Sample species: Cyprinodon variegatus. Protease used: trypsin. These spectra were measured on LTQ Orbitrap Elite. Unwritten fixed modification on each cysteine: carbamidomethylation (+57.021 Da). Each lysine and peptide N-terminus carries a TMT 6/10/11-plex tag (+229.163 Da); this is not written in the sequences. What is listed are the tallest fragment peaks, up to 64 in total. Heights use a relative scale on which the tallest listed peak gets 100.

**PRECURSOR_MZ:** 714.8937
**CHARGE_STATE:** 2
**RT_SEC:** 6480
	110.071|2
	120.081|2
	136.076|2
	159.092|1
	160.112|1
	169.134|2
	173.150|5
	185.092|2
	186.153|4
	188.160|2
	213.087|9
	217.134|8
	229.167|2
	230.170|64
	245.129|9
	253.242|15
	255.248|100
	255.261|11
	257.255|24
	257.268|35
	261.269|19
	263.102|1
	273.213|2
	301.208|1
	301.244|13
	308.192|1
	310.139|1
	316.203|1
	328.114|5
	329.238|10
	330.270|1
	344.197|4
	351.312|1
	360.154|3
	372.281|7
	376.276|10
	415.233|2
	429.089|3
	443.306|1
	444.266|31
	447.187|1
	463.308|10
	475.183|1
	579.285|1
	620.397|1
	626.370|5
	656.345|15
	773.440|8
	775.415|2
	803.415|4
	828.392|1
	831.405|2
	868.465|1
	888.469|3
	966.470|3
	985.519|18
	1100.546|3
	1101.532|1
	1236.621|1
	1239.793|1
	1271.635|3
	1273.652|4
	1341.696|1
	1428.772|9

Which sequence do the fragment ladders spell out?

For precursor m/z 714.8937 and charge 2+: neutral mass 1427.773 Da.

y fragments, read from the C-terminus, starting with one water and one proton (19.018):
y1 376.276: +357.258 = K(+229.16)
y2 463.308: +87.032 = S
y3 626.370: +163.062 = Y
y4 773.440: +147.070 = F
y5 888.469: +115.029 = D
y6 985.519: +97.050 = P
y7 1100.546: +115.027 = D
Step from the last y ion to MH+: 328.23 = V with the terminal +229.16

b ions: N-terminus first, starting mass one proton (1.007):
b1 329.238: +328.231 = V with the terminal +229.16
b2 444.266: +115.028 = D
b4 656.345: +212.079 = maybe D + P; order not shown
b5 803.415: +147.070 = F
b6 966.470: +163.055 = Y
Last b -> MH+ - H2O (whole peptide): 444.30 = maybe K(+229.16) + S; order not shown

Peptide match VDPDFYSK; calc. mass 1427.770 Da.

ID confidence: high, 99%
Ions assigned: 120.081 -> imm F | 136.076 -> imm Y | 230.170 -> whole tag | 301.244 -> a1 | 328.114 -> int(DPD) | 329.238 -> b1 | 360.154 -> int(PDF) | 376.276 -> y1 | 444.266 -> b2 | 463.308 -> y2 | 475.183 -> int(DPDF) | 626.370 -> y3 | 656.345 -> b4 | 773.440 -> y4 | 775.415 -> a5 | 803.415 -> b5 | 888.469 -> y5 | 966.470 -> b6 | 985.519 -> y6 | 1100.546 -> y7 | 1428.772 -> p